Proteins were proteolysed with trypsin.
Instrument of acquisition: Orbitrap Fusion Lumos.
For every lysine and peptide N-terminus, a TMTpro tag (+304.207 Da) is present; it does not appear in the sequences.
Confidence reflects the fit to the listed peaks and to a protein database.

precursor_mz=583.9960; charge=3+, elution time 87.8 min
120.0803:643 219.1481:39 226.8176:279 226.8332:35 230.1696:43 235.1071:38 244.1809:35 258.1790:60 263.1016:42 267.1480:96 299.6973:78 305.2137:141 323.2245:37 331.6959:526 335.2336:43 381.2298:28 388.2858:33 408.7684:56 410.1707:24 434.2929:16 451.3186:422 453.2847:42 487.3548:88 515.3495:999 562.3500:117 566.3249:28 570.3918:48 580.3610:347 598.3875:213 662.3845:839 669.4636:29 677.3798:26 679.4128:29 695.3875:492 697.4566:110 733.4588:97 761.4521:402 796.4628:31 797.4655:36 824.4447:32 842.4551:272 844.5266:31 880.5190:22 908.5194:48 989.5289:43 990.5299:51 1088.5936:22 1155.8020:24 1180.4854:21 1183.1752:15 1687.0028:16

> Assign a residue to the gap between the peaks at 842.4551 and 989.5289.
It works out to 147.0738, which fits phenylalanine (F) (residue mass 147.0684).

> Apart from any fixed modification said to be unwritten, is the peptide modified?
Yes, namely oxidation on M3.

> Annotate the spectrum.
- 120.0803: imm F
- 235.1071: internal FD-CO
- 263.1016: internal FD
- 305.2137: intact tag
- 410.1707: internal FFD
- 434.2929: y_1-NH3
- 451.3186: y_1
- 487.3548: a_2
- 515.3495: b_2
- 562.3500: y_2-H2O
- 580.3610: y_2
- 598.3875: b_3-CH4SO
- 662.3845: b_3
- 677.3798: y_3-H2O
- 695.3875: y_3
- 697.4566: b_4-CH4SO
- 733.4588: a_4
- 761.4521: b_4
- 824.4447: y_4-H2O
- 842.4551: y_4
- 844.5266: b_5-CH4SO
- 908.5194: b_5
- 989.5289: y_5
- 990.5299: y_5 isotope
- 1088.5936: y_6

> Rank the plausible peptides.
PLM[+15.9949]VFFDEK
Confidence: very high, 99%

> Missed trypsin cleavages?
No.

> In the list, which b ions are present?
b2, b3, b4 and b5.